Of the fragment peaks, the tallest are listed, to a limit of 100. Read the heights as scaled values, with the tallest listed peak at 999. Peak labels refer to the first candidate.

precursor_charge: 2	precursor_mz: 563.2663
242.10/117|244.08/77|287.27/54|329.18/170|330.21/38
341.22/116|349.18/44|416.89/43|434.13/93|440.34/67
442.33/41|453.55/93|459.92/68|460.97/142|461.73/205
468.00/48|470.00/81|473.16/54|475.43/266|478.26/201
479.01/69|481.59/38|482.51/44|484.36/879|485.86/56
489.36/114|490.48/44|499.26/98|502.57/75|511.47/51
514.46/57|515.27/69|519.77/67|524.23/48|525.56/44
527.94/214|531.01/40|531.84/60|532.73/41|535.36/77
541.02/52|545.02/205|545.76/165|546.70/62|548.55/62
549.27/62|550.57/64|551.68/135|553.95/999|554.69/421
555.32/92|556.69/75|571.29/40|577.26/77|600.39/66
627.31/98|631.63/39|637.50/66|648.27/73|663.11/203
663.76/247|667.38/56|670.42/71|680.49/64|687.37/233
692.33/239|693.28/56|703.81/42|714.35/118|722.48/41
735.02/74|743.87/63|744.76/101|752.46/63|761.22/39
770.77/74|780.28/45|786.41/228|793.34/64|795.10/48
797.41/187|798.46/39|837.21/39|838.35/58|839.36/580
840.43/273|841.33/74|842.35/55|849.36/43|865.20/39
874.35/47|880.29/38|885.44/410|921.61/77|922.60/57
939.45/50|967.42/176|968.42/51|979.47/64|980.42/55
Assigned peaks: y3 at 349.18, y4 at 478.26, y5 at 577.26, y6 at 692.33, y7 at 839.36, y8 at 967.42, y8^2 at 484.36, b3 at 287.27, b4 at 434.13, b5 at 549.27, b6 at 648.27, b9 at 979.47, precursor-H2O^2 at 553.95, y6 13C at 693.28, y7 13C at 840.43, y8 13C at 968.42
Ranking:
  SAQFDVEAMK (confident, 99%)
Modifications: none
Formula: C48H76N12O17S
Calculated mass: 1124.5172 Da
Precursor error: +0.7 ppm
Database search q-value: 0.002

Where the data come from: The sample comes from Ceratopteris richardii. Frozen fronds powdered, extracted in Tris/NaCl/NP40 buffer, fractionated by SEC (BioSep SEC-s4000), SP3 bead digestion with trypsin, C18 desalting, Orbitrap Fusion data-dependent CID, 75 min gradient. Sample conditions: run type: fraction series; material: frond extract; extract: native extract, size exclusion chromatography. The protein sample was treated with trypsin for digestion. MS instrument: Orbitrap Fusion. Fragment masses are of low resolution, good to about 0.5 m/z.